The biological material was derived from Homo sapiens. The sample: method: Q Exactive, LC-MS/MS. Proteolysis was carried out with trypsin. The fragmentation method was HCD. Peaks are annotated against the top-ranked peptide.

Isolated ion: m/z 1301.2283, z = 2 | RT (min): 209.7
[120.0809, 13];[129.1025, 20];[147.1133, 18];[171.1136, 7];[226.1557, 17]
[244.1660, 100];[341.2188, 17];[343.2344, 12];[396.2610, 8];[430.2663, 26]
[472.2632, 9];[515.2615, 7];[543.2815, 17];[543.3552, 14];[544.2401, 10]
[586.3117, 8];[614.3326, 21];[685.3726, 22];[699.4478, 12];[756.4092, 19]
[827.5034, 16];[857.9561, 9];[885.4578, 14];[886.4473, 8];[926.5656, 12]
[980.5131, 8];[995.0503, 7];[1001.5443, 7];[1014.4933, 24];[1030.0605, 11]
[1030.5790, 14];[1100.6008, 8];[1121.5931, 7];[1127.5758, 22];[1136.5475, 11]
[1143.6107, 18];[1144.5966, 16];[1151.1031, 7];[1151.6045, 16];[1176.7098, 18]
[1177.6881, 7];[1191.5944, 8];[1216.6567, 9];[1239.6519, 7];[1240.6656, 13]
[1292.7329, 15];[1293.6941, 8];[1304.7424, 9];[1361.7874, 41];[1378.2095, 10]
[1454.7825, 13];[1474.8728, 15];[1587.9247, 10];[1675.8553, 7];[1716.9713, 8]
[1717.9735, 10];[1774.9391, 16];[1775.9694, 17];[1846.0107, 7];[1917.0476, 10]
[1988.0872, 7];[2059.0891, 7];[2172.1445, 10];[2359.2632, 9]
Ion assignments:
- y1 +K, 147.1133
- y2 +P, 244.1660
- y3 +V, 343.2344
- y4 +S, 430.2663
- y5 +I, 543.3552
- y7 +GV, 699.4478
- y8 +Q, 827.5034
- y9 +V, 926.5656
- y11 +HL, 1176.7098
- y12 +Q, 1304.7424
- y13 +G, 1361.7874
- y14 +L, 1474.8728
- y16 +EL, 1716.9713
- y17 +E, 1846.0107
- y18 +A, 1917.0476
- y19 +A, 1988.0872
- b2 +AV, 171.1136
- b4 +LG, 341.2188
- b5 +M, 472.2632
- b7 +AA, 614.3326
- b8 +A, 685.3726
- b9 +A, 756.4092
- b10 +E, 885.4578
- b11 +E, 1014.4933
- b12 +L, 1127.5758
- b13 +L, 1240.6656
- b17, 1675.8553
- b18 +V, 1774.9391
- b20²⁺ +QG, 980.5131
- b21 +V, 2059.0891
- b21²⁺, 1030.0605
- b22 +I, 2172.1445
- y1-H2O, 129.1025
- y2-H2O, 226.1557
- y23-NH3²⁺, 1151.1031
- b23-NH3²⁺, 1121.5931
- prec-NH3²⁺, 1292.7329
- y23-NH3²⁺+i, 1151.6045
- y16+i, 1717.9735
Best candidate: AVLGMAAAAEELLGQHLVQGVISVPK
Chance of being right: 99%
Not ruled out: none close
Modified residues: none
Molecular formula: C116H197N31O34S
Backbone bonds with an ion: 21 of 25
Organism: Homo sapiens
Observed mass: 2600.442 Da
Order not shown by the fragments: A1-V2, L3-G4, H16-L17